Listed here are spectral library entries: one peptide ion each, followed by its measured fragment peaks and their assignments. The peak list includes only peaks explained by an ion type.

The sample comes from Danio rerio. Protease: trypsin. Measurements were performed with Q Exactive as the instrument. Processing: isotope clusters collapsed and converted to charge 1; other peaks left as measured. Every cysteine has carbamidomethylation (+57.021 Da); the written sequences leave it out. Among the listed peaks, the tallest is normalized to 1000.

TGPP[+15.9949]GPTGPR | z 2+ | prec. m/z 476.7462
• (794.414,1000) [y8]
• (697.362,973) [y7]
• (584.312,68) [y6]
• (527.294,47) [y5]
• (329.193,20) [y3]
• (325.148,16) [int GPP[+15.9949]G]
• (268.129,29) [int GPP[+15.9949]]
• (264.151,37) [y5^2]
• (175.119,34) [y1]
• (171.076,16) [int P[+15.9949]G]
• (159.076,57) [b2]
• (155.082,33) [int GP]
• (131.082,19) [a2]
• (127.087,49) [int GP-28]
Assignment confidence: very likely

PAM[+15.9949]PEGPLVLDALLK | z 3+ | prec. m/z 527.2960
• (884.573,136) [y8]
• (809.386,378) [b8]
• (771.496,459) [y7]
• (745.388,109) [b8-64]
• (696.302,185) [b7]
• (672.428,648) [y6]
• (599.248,1000) [b6]
• (581.238,108) [b6-18]
• (559.344,398) [y5]
• (542.228,131) [b5]
• (535.250,329) [b6-64]
• (494.257,76) [int PEGPL]
• (444.318,202) [y4]
• (413.239,222) [int LDAL]
• (399.225,99) [int VLDA]
• (373.280,58) [y3]
• (316.132,339) [b3]
• (300.156,328) [int LDA]
• (284.125,81) [int PEG]
• (260.196,281) [y2]
• (229.119,87) [int LD]
• (213.160,52) [int LV]
• (211.145,52) [int PL]
• (201.123,53) [int LD-28]
• (185.165,94) [int LV-28]
• (183.149,108) [int PL-28]
• (169.097,71) [b2]
• (147.113,169) [y1]
• (130.086,89) [y1-17]
• (129.102,157) [y1-18]
Assignment confidence: very likely